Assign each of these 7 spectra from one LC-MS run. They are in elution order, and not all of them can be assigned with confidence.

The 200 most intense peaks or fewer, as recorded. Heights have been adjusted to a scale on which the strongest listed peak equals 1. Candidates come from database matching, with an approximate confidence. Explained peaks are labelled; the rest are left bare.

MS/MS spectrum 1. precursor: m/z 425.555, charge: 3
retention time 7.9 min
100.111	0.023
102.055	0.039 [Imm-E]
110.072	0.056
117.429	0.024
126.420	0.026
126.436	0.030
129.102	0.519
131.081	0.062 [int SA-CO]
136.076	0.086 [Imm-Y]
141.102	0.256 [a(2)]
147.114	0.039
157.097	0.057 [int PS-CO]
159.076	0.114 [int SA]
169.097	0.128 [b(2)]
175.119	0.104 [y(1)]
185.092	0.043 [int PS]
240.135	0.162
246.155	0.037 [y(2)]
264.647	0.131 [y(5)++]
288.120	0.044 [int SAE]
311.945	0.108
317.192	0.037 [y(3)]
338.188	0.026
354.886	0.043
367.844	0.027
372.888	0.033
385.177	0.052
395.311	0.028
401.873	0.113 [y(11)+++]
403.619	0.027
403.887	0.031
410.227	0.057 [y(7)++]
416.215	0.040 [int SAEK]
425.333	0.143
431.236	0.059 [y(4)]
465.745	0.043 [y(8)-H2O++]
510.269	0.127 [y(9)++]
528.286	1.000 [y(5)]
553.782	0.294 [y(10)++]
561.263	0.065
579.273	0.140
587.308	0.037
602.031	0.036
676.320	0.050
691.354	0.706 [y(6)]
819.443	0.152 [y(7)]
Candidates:
1. APSAEKYPNAAR | 0.99
Formula: C55H87N17O18; Calculated monoisotopic mass: 1273.6415 Da; Explained intensity: 68%; From protein: Elongation factor 1-beta (SMACR_07431, A0A8S8ZQ80); Protein's organism: Sordaria macrospora; Observed mass: 1273.643 Da

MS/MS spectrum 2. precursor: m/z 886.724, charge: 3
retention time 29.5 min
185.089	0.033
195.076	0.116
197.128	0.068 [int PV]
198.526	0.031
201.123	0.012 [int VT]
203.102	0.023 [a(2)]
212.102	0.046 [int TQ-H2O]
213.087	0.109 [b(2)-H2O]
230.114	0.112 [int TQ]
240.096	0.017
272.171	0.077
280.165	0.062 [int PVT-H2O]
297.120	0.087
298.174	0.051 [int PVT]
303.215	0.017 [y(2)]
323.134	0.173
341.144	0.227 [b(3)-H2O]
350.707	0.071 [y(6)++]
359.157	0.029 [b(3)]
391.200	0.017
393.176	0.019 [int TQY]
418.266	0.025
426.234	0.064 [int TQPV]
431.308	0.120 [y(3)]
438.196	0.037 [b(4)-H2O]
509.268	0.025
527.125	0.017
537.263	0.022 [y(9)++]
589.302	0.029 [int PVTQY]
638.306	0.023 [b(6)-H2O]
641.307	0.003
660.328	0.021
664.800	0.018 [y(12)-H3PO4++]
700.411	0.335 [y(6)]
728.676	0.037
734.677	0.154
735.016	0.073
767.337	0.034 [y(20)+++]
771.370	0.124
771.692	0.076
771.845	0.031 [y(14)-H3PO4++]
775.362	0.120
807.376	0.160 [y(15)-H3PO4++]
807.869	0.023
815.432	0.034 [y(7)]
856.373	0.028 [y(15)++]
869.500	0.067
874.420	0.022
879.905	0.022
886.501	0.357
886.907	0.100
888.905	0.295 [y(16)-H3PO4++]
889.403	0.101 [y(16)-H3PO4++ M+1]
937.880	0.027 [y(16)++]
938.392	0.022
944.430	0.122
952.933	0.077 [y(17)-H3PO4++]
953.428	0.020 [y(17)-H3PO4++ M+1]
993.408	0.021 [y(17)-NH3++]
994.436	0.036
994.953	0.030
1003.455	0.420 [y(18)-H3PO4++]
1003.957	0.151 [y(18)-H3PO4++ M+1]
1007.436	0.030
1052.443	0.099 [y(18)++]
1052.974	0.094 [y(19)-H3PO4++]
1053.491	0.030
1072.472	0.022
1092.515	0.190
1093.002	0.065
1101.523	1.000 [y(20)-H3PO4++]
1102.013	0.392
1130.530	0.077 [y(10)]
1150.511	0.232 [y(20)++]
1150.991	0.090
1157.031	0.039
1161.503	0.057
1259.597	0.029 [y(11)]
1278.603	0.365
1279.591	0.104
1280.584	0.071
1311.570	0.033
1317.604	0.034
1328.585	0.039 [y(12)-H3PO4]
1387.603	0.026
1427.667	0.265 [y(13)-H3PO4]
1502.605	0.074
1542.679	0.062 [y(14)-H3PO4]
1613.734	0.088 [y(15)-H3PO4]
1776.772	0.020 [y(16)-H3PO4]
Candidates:
1. ETQPVTQYADVS(ph)EGEEDGPDKKR | 0.98
Formula: C107H169N30O47P; Calculated monoisotopic mass: 2657.1494 Da; Explained intensity: 57%; From protein: RRB1 protein (SMACR_05324, A0A8S8ZY09); Protein's organism: Sordaria macrospora; Observed mass: 2657.150 Da

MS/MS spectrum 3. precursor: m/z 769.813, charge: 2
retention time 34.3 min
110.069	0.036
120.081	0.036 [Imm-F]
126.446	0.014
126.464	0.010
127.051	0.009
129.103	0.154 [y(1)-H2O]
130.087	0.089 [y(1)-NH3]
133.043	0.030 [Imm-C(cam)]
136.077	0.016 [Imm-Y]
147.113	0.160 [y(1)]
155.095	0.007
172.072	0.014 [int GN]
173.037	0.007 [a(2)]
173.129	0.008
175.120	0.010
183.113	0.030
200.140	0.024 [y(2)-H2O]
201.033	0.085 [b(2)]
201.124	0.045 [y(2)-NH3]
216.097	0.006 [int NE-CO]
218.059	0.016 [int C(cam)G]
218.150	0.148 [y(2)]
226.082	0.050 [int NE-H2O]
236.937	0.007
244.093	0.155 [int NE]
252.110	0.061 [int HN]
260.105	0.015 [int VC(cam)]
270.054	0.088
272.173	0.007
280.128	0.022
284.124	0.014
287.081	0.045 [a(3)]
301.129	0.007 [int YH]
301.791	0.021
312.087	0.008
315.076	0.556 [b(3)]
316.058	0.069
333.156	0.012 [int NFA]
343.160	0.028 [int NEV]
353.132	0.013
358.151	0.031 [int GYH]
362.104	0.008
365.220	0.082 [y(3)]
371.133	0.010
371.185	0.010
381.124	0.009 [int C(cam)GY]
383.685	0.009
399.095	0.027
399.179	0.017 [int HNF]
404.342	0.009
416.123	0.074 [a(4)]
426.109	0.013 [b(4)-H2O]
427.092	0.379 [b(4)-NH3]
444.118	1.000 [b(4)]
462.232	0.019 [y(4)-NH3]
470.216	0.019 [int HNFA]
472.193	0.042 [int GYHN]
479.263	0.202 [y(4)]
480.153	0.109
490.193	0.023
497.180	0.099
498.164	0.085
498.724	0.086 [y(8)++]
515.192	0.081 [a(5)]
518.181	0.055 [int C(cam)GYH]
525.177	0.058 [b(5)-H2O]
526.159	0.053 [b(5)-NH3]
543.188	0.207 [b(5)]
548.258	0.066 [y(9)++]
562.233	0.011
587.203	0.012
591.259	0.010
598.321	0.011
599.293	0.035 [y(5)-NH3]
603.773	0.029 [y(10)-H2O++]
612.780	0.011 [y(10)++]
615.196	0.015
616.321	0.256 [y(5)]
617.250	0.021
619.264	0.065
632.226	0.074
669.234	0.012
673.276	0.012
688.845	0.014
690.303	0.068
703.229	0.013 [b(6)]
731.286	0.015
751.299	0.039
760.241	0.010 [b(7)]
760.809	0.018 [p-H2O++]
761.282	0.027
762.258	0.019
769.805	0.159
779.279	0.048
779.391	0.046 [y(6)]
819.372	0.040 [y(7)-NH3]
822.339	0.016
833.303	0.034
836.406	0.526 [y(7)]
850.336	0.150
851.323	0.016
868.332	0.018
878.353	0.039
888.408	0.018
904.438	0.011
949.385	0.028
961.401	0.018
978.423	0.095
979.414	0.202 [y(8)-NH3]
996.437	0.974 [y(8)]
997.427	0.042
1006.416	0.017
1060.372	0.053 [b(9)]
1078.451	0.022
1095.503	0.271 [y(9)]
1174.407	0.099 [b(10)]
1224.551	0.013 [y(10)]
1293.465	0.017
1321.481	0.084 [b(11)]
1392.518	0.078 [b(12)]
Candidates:
1. C(pyrocam)GNEVC(cam)GYHNFAK | 0.75
Observed mass: 1537.611 Da

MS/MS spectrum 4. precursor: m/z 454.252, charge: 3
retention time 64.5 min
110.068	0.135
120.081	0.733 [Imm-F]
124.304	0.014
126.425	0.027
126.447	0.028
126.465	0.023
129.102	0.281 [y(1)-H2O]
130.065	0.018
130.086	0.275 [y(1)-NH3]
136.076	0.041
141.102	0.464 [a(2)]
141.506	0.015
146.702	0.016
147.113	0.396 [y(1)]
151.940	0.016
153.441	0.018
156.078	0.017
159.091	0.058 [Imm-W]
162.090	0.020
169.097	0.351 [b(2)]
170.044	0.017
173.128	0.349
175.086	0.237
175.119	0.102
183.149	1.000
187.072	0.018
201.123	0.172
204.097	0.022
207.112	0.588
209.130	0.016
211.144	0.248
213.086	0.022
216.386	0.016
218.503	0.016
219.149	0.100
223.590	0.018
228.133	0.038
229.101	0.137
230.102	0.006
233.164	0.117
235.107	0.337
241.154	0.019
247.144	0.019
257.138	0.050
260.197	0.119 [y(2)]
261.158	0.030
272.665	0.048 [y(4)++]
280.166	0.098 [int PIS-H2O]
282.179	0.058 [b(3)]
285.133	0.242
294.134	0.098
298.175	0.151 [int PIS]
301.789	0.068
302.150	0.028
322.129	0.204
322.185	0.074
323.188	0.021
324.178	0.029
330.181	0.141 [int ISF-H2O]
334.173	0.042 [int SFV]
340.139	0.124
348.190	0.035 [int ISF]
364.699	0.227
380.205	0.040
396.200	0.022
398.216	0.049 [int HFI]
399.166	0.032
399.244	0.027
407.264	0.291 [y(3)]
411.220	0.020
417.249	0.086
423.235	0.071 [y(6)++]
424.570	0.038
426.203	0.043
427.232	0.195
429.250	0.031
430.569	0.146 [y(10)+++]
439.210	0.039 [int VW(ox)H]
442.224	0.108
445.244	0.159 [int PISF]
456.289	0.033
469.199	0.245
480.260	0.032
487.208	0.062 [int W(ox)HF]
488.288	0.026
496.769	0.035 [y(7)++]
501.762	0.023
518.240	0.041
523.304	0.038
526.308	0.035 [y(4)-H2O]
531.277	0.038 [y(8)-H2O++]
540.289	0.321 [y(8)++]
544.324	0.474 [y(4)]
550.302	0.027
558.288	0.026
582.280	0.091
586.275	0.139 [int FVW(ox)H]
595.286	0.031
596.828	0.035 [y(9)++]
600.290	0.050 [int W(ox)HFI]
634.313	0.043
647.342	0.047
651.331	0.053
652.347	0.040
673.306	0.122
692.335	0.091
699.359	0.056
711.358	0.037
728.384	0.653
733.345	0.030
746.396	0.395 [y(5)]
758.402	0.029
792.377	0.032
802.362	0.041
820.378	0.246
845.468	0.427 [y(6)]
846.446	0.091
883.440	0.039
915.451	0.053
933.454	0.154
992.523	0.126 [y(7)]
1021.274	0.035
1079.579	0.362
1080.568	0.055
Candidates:
1. APISFVW(ox)HFIK | 0.90
Formula: C69H97N15O14; Calculated monoisotopic mass: 1359.7339 Da; Explained intensity: 41%; From protein: Bet v1-like protein (SMACR_00808, A0A8S8ZYQ9); Protein's organism: Sordaria macrospora; Observed mass: 1359.734 Da

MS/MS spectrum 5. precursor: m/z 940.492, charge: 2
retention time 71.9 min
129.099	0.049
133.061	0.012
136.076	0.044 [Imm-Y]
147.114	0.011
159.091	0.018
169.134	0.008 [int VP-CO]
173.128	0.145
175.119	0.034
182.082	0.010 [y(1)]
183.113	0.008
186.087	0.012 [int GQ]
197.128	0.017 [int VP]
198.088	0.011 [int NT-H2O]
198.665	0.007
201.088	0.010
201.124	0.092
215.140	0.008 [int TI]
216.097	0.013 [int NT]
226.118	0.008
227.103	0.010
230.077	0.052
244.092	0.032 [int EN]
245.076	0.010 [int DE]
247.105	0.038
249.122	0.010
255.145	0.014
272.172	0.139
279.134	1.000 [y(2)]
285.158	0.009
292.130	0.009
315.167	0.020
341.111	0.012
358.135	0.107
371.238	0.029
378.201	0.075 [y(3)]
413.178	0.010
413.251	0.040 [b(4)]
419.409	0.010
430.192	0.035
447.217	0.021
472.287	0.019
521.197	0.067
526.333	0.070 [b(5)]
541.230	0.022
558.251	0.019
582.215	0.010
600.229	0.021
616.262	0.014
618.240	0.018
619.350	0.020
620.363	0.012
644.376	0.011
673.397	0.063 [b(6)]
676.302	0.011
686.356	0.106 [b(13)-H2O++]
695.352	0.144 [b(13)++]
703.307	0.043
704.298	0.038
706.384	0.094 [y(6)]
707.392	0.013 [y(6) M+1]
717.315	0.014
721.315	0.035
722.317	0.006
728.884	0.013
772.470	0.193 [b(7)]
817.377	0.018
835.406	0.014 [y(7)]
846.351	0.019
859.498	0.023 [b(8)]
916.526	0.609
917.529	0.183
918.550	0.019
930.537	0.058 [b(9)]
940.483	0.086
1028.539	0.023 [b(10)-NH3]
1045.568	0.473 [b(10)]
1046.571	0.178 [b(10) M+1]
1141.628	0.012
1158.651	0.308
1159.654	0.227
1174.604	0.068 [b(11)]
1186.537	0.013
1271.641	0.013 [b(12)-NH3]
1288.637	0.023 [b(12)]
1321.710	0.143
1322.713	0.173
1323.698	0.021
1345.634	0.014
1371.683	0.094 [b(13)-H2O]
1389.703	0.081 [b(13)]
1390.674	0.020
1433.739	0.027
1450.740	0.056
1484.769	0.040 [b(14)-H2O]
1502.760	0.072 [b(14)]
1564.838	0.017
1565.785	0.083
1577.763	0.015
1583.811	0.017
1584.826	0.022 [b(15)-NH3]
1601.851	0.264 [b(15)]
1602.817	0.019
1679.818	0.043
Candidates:
1. KGQVLFVSADENTIVPY | 0.99
Formula: C86H134N20O27; Calculated monoisotopic mass: 1878.9727 Da; Explained intensity: 50%; From protein: Clathrin heavy chain (SMACR_05963, A0A8S8ZQY1); Protein's organism: Sordaria macrospora; Observed mass: 1878.969 Da

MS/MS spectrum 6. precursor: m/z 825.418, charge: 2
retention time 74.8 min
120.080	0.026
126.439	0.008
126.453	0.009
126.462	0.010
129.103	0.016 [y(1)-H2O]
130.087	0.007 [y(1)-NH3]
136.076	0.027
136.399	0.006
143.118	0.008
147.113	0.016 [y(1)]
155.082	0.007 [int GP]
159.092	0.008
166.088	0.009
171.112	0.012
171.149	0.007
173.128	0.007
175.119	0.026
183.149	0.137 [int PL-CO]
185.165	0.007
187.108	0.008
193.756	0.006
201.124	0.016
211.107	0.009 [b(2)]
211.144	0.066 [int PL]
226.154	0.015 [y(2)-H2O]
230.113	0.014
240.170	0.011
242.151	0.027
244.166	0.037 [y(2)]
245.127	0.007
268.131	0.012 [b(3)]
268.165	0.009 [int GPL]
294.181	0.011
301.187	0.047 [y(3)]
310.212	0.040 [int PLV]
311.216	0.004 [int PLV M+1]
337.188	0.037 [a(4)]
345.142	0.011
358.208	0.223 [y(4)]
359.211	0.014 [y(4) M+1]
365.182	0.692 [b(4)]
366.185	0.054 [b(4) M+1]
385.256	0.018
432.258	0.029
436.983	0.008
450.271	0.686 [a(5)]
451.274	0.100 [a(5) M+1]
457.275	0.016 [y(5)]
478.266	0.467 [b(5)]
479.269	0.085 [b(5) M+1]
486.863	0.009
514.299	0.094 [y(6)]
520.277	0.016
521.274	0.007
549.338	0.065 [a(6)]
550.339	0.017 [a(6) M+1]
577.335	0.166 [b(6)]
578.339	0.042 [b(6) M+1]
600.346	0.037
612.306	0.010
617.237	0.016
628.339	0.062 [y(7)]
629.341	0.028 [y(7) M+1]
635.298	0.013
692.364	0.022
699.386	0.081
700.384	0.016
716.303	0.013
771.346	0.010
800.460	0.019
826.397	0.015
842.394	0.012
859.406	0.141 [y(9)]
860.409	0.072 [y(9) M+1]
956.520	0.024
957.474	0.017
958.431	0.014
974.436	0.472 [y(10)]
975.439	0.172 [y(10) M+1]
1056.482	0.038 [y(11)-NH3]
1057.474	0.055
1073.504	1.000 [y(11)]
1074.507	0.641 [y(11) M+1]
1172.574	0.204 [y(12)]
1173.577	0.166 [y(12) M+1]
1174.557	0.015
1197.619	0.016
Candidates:
1. IN(-nh3)GPLVVDC(cam)ANGVGGPK | 0.70
Observed mass: 1648.821 Da

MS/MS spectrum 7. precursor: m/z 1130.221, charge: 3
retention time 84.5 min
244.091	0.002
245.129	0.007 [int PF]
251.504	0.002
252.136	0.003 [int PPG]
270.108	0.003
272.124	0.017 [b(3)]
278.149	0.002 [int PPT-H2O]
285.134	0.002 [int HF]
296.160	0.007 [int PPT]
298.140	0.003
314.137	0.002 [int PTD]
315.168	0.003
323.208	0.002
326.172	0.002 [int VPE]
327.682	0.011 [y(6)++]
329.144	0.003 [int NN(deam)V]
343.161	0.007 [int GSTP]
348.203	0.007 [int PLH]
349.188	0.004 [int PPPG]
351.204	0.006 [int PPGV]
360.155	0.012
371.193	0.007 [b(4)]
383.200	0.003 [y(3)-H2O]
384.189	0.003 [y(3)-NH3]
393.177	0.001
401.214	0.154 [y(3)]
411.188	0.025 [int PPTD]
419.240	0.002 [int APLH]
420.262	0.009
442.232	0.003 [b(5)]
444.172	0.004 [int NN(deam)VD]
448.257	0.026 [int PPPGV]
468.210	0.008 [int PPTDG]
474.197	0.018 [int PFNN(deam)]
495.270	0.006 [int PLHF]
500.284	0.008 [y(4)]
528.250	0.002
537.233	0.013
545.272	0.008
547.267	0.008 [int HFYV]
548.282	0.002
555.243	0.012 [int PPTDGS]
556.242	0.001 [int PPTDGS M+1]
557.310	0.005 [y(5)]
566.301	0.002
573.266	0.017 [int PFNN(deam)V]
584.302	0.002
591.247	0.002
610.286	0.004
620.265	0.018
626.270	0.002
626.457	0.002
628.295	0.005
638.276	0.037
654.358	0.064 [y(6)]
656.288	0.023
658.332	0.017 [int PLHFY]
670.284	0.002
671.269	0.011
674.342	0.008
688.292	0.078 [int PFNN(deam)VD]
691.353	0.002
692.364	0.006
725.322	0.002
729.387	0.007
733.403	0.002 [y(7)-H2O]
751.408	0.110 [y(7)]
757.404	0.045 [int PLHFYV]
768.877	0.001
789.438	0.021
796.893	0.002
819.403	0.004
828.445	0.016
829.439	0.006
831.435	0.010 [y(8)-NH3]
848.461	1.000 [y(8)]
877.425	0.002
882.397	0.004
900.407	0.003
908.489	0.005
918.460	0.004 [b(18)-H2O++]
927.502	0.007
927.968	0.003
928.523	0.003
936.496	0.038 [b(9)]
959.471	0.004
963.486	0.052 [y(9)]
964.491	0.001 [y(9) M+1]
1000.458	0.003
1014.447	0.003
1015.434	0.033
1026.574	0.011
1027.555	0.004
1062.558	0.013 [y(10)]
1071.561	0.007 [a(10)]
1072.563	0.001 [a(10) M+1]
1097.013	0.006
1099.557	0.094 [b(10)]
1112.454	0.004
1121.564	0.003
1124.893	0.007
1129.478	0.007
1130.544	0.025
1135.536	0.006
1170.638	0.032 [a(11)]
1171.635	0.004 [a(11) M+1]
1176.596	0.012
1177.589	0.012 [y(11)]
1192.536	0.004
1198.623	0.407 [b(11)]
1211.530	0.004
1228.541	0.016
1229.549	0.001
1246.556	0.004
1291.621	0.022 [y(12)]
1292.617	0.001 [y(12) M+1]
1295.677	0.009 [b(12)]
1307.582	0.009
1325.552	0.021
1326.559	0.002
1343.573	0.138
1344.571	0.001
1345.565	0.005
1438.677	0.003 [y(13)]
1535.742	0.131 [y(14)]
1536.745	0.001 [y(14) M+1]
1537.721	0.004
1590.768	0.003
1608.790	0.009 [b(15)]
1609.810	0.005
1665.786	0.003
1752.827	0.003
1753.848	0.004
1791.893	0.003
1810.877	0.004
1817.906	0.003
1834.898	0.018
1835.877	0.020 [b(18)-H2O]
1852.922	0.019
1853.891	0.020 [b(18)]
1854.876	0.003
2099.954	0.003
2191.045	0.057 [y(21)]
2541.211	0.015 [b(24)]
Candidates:
1. GDVVAPLHFYVPPTDGSTPFNN(deam)VDPPPGVPER | 0.50
2. GDVVAPLHFYVPPTDGSTPFN(deam)NVDPPPGVPER | 0.40
From protein: 7alpha-cephem-methoxylase P8 chain (SMACR_02342, A0A8S8ZXA4); Protein's organism: Sordaria macrospora; Observed mass: 3387.641 Da

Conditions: This sample is of Sordaria macrospora origin. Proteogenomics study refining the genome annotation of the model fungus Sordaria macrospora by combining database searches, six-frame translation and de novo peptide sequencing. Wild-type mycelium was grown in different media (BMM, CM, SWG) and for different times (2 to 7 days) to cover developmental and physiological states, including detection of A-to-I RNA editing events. Experimental condition: strain: R19027 (wild type); genotype: wild type; genome: PRJNA391581; material: mycelium; time: 7 days; medium: BMM liquid medium; method: trypsin digestion, pH 8. Protease for the digest: trypsin.